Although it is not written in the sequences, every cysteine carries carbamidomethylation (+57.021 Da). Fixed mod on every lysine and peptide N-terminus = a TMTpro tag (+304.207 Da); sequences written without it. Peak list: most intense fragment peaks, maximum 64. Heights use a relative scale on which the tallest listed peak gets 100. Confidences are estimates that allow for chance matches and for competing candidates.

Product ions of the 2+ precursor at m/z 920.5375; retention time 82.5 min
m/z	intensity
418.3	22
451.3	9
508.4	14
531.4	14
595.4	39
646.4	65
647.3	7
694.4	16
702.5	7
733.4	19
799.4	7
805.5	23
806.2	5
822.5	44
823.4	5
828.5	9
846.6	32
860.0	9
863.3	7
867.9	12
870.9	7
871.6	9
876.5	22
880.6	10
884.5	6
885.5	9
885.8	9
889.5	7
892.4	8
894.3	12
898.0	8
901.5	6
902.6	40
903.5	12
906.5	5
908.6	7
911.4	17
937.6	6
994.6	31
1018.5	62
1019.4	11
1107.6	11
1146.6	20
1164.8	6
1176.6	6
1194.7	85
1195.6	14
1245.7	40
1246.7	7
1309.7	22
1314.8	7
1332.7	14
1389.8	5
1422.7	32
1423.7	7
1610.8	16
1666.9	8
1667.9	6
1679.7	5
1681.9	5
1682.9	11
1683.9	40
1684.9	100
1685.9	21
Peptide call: LLDSLGDQVSGK (almost certain)
PTMs: only the fixed ones; Precursor error: +0.3 ppm; Intensity explained: 62%; Bonds covered: 11 of 11; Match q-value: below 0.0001; Measured neutral mass: 1839.060 Da; Order not shown by the fragments: none
Matched peaks:
418.3	22	b1
451.3	9	y1
508.4	14	y2
531.4	14	b2
595.4	39	y3
646.4	65	b3
647.3	7	b3 13C
694.4	16	y4
702.5	7	unassigned
733.4	19	b4
799.4	7	unassigned
805.5	23	y5-NH3
806.2	5	unassigned
822.5	44	y5
823.4	5	y5 13C
828.5	9	b5-H2O
846.6	32	b5
860.0	9	unassigned
863.3	7	unassigned
867.9	12	unassigned
870.9	7	unassigned
871.6	9	unassigned
876.5	22	unassigned
880.6	10	unassigned
884.5	6	unassigned
885.5	9	b6-H2O
885.8	9	unassigned
889.5	7	unassigned
892.4	8	unassigned
894.3	12	unassigned
898.0	8	unassigned
901.5	6	unassigned
902.6	40	unassigned
903.5	12	unassigned
906.5	5	unassigned
908.6	7	unassigned
911.4	17	parent-H2O++
937.6	6	y6
994.6	31	y7
1018.5	62	b7
1019.4	11	b7 13C
1107.6	11	y8
1146.6	20	b8
1164.8	6	unassigned
1176.6	6	y9-H2O
1194.7	85	y9
1195.6	14	y9 13C
1245.7	40	b9
1246.7	7	b9 13C
1309.7	22	y10
1314.8	7	b10-H2O
1332.7	14	b10
1389.8	5	b11
1422.7	32	y11
1423.7	7	y11 13C
1610.8	16	unassigned
1666.9	8	unassigned
1667.9	6	unassigned
1679.7	5	unassigned
1681.9	5	unassigned
1682.9	11	unassigned
1683.9	40	unassigned
1684.9	100	unassigned
1685.9	21	unassigned

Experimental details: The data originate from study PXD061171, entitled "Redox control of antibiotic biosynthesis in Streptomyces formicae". This sample is of Streptomyces formicae origin. Conditions of this sample: material: whole-cell biomass; medium: SFM agar; time: 5 days growth. Digestion enzyme: trypsin. Peptides were fragmented with CID and the spectra were recorded on Orbitrap Eclipse. Expect fragment mass errors of up to 0.5 m/z.